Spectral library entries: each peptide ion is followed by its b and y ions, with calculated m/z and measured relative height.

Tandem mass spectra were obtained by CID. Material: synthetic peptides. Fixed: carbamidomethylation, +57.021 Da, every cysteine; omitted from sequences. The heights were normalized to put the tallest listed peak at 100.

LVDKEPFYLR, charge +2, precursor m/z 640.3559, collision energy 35
213.16 ... 2 b2
288.20 ... 2 y2
293.17 ... 1 b5^2
328.19 ... 4 b3
348.20 ... 1 y5^2
451.27 ... 2 y3
456.28 ... 8 b4
476.77 ... 11 y7^2
496.76 ... 1 b8^2
534.28 ... 28 y8^2
553.30 ... 1 b9^2
583.81 ... 11 y9^2
585.32 ... 28 b5
598.33 ... 4 y4
682.38 ... 1 b6
695.39 ... 100 y5
824.43 ... 43 y6
829.45 ... 1 b7
952.53 ... 8 y7
992.51 ... 1 b8
1067.55 ... 21 y8
1105.59 ... 2 b9
1166.62 ... 1 y9

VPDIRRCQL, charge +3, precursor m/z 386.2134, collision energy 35
132.10 ... 1 y1
197.13 ... 1 b2
260.16 ... 1 y2
291.17 ... 1 b5^2
312.16 ... 4 b3
366.70 ... 1 y5^2
369.22 ... 1 b6^2
423.24 ... 12 y6^2
449.24 ... 1 b7^2
480.76 ... 10 y7^2
513.27 ... 1 b8^2
529.28 ... 100 y8^2
576.29 ... 1 y4
581.34 ... 1 b5
845.48 ... 1 y6
897.47 ... 1 b7

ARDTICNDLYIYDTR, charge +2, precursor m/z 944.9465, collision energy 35
276.17 ... 34 y2
343.17 ... 7 b3
391.19 ... 1 y3
416.19 ... 1 b7^2
444.22 ... 3 b4
472.25 ... 1 y7^2
530.25 ... 2 b9^2
554.26 ... 6 y4
557.30 ... 2 b5
666.80 ... 1 y10^2
667.34 ... 5 y5
668.32 ... 7 b11^2
717.33 ... 2 b6
723.34 ... 1 y11^2
749.85 ... 1 b12^2
830.40 ... 7 y6
831.38 ... 8 y13^2
831.38 ... 8 b7
857.89 ... 1 b14^2
909.43 ... 9 y14^2
946.40 ... 1 b8
1058.52 ... 2 y8
1059.49 ... 7 b9
1172.56 ... 5 y9
1222.55 ... 6 b10
1332.59 ... 5 y10
1335.64 ... 8 b11
1445.67 ... 2 y11
1498.70 ... 5 b12
1546.72 ... 7 y12
1613.73 ... 100 b13
1661.75 ... 3 y13
1714.77 ... 3 b14

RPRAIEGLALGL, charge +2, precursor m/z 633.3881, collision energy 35
189.12 ... 1 y2
254.16 ... 18 b2
302.21 ... 4 y3
362.22 ... 29 b6^2
373.24 ... 3 y4
390.73 ... 6 b7^2
410.26 ... 3 b3
447.27 ... 23 b8^2
481.30 ... 3 b4
482.79 ... 67 b9^2
539.33 ... 77 b10^2
543.35 ... 7 y6
555.34 ... 5 y11^2
567.84 ... 100 b11^2
594.38 ... 5 b5
672.39 ... 1 y7
723.43 ... 22 b6
780.45 ... 6 b7
785.48 ... 1 y8
856.51 ... 1 y9
893.53 ... 3 b8
964.57 ... 11 b9
1012.61 ... 29 y10
1077.65 ... 1 b10
1109.67 ... 14 y11
1134.67 ... 2 b11

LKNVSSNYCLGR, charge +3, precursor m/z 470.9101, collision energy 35
173.12 ... 3 y3^2
175.12 ... 8 y1
228.15 ... 1 b4^2
232.14 ... 31 y2
242.19 ... 10 b2
253.13 ... 13 y4^2
271.67 ... 1 b5^2
315.18 ... 4 b6^2
334.66 ... 27 y5^2
345.22 ... 70 y3
356.23 ... 4 b3
372.21 ... 18 b7^2
391.68 ... 10 y6^2
435.20 ... 32 y7^2
453.74 ... 63 b8^2
455.30 ... 39 b4
478.72 ... 5 y8^2
505.26 ... 100 y4
528.25 ... 4 y9^2
533.75 ... 14 b9^2
542.33 ... 15 b5
585.27 ... 14 y10^2
590.29 ... 8 b10^2
618.81 ... 4 b11^2
629.36 ... 10 b6
649.32 ... 16 y11^2
668.32 ... 36 y5
743.40 ... 13 b7
782.36 ... 5 y6
869.39 ... 2 y7
906.47 ... 5 b8
956.43 ... 3 y8
1055.49 ... 1 y9
1066.50 ... 2 b9

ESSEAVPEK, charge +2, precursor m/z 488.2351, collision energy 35
147.11 ... 2 y1
217.08 ... 3 b2
272.16 ... 1 y5^2
276.16 ... 1 y2
304.11 ... 2 b3
336.68 ... 1 y6^2
373.21 ... 100 y3
380.20 ... 4 y7^2
423.71 ... 1 y8^2
433.16 ... 2 b4
472.28 ... 25 y4
504.19 ... 1 b5
543.31 ... 13 y5
603.26 ... 7 b6
672.36 ... 2 y6
700.31 ... 1 b7
759.39 ... 4 y7
829.36 ... 2 b8
846.42 ... 1 y8

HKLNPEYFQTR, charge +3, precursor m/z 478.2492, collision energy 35
175.12 ... 2 y1
190.13 ... 1 b3^2
202.62 ... 1 y3^2
266.16 ... 2 b2
276.15 ... 13 y4^2
276.17 ... 13 y2
295.67 ... 5 b5^2
357.68 ... 10 y5^2
360.20 ... 76 b6^2
379.25 ... 1 b3
404.23 ... 23 y3
422.20 ... 1 y6^2
441.73 ... 43 b7^2
470.73 ... 24 y7^2
493.29 ... 17 b4
515.26 ... 12 b8^2
527.75 ... 1 y8^2
551.29 ... 62 y4
579.29 ... 7 b9^2
584.29 ... 1 y9^2
590.34 ... 1 b5
629.81 ... 3 b10^2
648.34 ... 6 y10^2
714.36 ... 100 y5
719.38 ... 9 b6
843.40 ... 4 y6
882.45 ... 2 b7
940.45 ... 2 y7
1029.52 ... 1 b8
1157.57 ... 1 b9
1167.58 ... 1 y9

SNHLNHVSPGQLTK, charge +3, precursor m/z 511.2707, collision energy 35
147.11 ... 1 y1
170.07 ... 1 b3^2
181.13 ... 1 y3^2
202.08 ... 3 b2
245.16 ... 1 y4^2
248.16 ... 2 y2
322.19 ... 19 y6^2
339.14 ... 5 b3
352.17 ... 30 b6^2
361.24 ... 2 y3
365.71 ... 7 y7^2
401.70 ... 55 b7^2
415.24 ... 4 y8^2
445.22 ... 52 b8^2
452.23 ... 4 b4
483.77 ... 14 y9^2
489.30 ... 17 y4
493.74 ... 33 b9^2
522.25 ... 2 b10^2
540.79 ... 5 y10^2
546.32 ... 5 y5
566.27 ... 3 b5
586.28 ... 7 b11^2
597.34 ... 14 y11^2
642.83 ... 3 b12^2
643.38 ... 60 y6
665.86 ... 34 y12^2
693.35 ... 6 b13^2
703.33 ... 21 b6
722.89 ... 2 y13^2
730.41 ... 100 y7
802.40 ... 4 b7
829.48 ... 9 y8
889.43 ... 3 b8
1080.58 ... 1 y10

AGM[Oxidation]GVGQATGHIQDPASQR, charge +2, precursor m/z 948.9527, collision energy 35
276.10 ... 1 b3
303.18 ... 1 y2
333.12 ... 1 b4
390.21 ... 3 y3
432.19 ... 1 b5
461.25 ... 1 y4
489.21 ... 1 b6
492.22 ... 1 b11^2
526.27 ... 1 y9^2
558.30 ... 100 y5
605.30 ... 1 y11^2
617.27 ... 1 b7
670.31 ... 2 b14^2
673.33 ... 10 y6
688.31 ... 1 b8
704.85 ... 1 y13^2
733.36 ... 6 y14^2
754.35 ... 1 b16^2
782.89 ... 2 y15^2
789.36 ... 1 b9
801.38 ... 14 y7
811.41 ... 7 y16^2
846.38 ... 1 b10
861.90 ... 1 b18^2
884.92 ... 4 y17^2
913.43 ... 2 y18^2
914.47 ... 12 y8
983.44 ... 8 b11
1051.53 ... 8 y9
1096.52 ... 10 b12
1108.55 ... 12 y10
1209.60 ... 11 y11
1224.58 ... 8 b13
1280.63 ... 9 y12
1339.61 ... 60 b14
1408.69 ... 1 y13
1436.66 ... 1 b15
1465.71 ... 6 y14
1507.70 ... 2 b16
1564.78 ... 1 y15
1594.73 ... 1 b17
1621.80 ... 1 y16
1722.79 ... 1 b18

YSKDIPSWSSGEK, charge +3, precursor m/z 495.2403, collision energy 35
147.11 ... 1 y1
167.09 ... 1 y3^2
190.10 ... 1 b3^2
251.10 ... 1 b2
254.12 ... 1 y5^2
276.16 ... 1 y2
304.16 ... 1 b5^2
333.18 ... 1 y3
347.16 ... 4 y6^2
352.68 ... 4 b6^2
379.20 ... 1 b3
396.20 ... 3 b7^2
420.21 ... 3 y4
439.21 ... 10 y8^2
489.24 ... 100 b8^2
494.22 ... 1 b4
507.24 ... 10 y5
532.76 ... 1 b9^2
553.26 ... 1 y10^2
576.27 ... 1 b10^2
604.78 ... 1 b11^2
607.31 ... 7 b5
617.31 ... 3 y11^2
660.83 ... 3 y12^2
669.30 ... 2 b12^2
693.32 ... 4 y6
704.36 ... 1 b6
780.35 ... 4 y7
791.39 ... 2 b7
877.41 ... 1 y8
977.47 ... 1 b8
1208.56 ... 1 b11

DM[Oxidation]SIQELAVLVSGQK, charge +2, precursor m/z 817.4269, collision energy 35
263.07 ... 8 b2
275.17 ... 1 y2
332.19 ... 33 y3
350.10 ... 6 b3
401.25 ... 2 y8^2
419.22 ... 72 y4
463.19 ... 10 b4
518.29 ... 52 y5
522.31 ... 1 y10^2
586.34 ... 2 y11^2
591.24 ... 6 b5
631.38 ... 100 y6
642.88 ... 5 y12^2
720.29 ... 16 b6
730.45 ... 58 y7
759.91 ... 10 y14^2
801.48 ... 66 y8
833.37 ... 33 b7
904.41 ... 52 b8
914.57 ... 37 y9
1003.48 ... 80 b9
1043.61 ... 33 y10
1116.56 ... 45 b10
1171.67 ... 94 y11
1215.63 ... 72 b11
1284.75 ... 14 y12
1302.66 ... 21 b12
1359.68 ... 1 b13
1371.78 ... 29 y13
1487.74 ... 6 b14

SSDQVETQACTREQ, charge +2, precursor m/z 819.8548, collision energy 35
276.12 ... 2 y2
290.10 ... 2 b3
418.16 ... 10 b4
432.22 ... 28 y3
446.70 ... 1 y7^2
497.22 ... 1 y8^2
517.23 ... 25 b5
533.27 ... 37 y4
611.28 ... 10 y10^2
646.27 ... 28 b6
675.31 ... 10 y11^2
682.30 ... 42 b12^2
693.30 ... 53 y5
732.82 ... 19 y12^2
746.82 ... 100 b13^2
747.32 ... 87 b7
764.34 ... 68 y6
776.34 ... 5 y13^2
875.37 ... 39 b8
892.39 ... 35 y7
946.41 ... 36 b9
993.44 ... 63 y8
1106.44 ... 26 b10
1122.48 ... 69 y9
1207.49 ... 18 b11
1221.55 ... 18 y10
1349.61 ... 1 y11
1363.59 ... 27 b12
1464.64 ... 1 y12
1492.63 ... 5 b13

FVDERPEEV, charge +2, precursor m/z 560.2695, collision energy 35
247.13 ... 25 y2
247.14 ... 25 b2
315.17 ... 1 y5^2
324.16 ... 1 b5^2
362.17 ... 6 b3
376.17 ... 1 y3
379.69 ... 1 y6^2
437.20 ... 2 y7^2
437.21 ... 2 b7^2
473.22 ... 14 y4
486.74 ... 1 y8^2
491.21 ... 3 b4
501.73 ... 49 b8^2
629.33 ... 9 y5
647.31 ... 16 b5
744.37 ... 1 b6
758.37 ... 10 y6
873.39 ... 100 y7
873.41 ... 100 b7
972.46 ... 3 y8
1002.45 ... 7 b8

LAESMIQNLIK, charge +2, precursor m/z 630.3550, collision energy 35
185.13 ... 6 b2
260.20 ... 15 y2
308.19 ... 1 y5^2
314.17 ... 17 b3
364.74 ... 1 y6^2
373.28 ... 9 y3
401.20 ... 8 b4
430.26 ... 3 y7^2
487.32 ... 44 y4
532.24 ... 31 b5
538.29 ... 29 y9^2
573.81 ... 11 y10^2
615.38 ... 77 y5
645.33 ... 15 b6
728.47 ... 100 y6
773.39 ... 19 b7
859.51 ... 28 y7
887.43 ... 6 b8
946.54 ... 52 y8
1000.51 ... 20 b9
1075.58 ... 33 y9
1113.60 ... 37 b10
1146.62 ... 5 y10